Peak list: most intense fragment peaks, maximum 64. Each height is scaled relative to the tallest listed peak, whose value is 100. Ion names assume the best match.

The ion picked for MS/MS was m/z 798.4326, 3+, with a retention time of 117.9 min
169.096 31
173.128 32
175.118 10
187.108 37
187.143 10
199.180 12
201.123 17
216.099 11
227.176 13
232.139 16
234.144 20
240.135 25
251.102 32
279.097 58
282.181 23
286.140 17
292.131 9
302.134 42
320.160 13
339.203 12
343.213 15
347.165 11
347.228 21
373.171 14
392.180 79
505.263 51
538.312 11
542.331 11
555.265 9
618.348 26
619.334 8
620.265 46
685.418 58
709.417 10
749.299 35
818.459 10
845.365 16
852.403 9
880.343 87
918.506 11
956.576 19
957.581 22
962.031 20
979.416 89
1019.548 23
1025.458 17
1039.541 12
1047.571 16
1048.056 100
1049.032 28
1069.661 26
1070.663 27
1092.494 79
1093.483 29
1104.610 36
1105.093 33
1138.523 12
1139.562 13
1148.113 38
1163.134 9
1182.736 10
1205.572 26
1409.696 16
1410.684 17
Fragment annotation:
234.144 → y2 +SK
347.228 → y3 +L
685.418 → y7
343.213 → y7++
956.576 → y10 +SAI
1069.661 → y11 +I
1182.736 → y12 +I
1047.571 → y21++
187.108 → b2 +VS
169.096 → b2-H2O
282.181 → b3-H2O
339.203 → b4-H2O
957.581 → y10 M+1
1070.663 → y11 M+1
Candidate: VSLGDSSLEADHIISAIPAAVLSK
Reliability: high
Next best: none
Error: -3.8 ppm
Cleavages seen: 8 of 23
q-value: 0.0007
Order not fixed by the main ion series: V1-S2, G4-H12, S15-I17, P18-V21, S23-K24

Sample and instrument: The sample was obtained from Cricetulus griseus. For digestion, trypsin was used. MS2 spectra: HCD, acquired on Orbitrap Eclipse.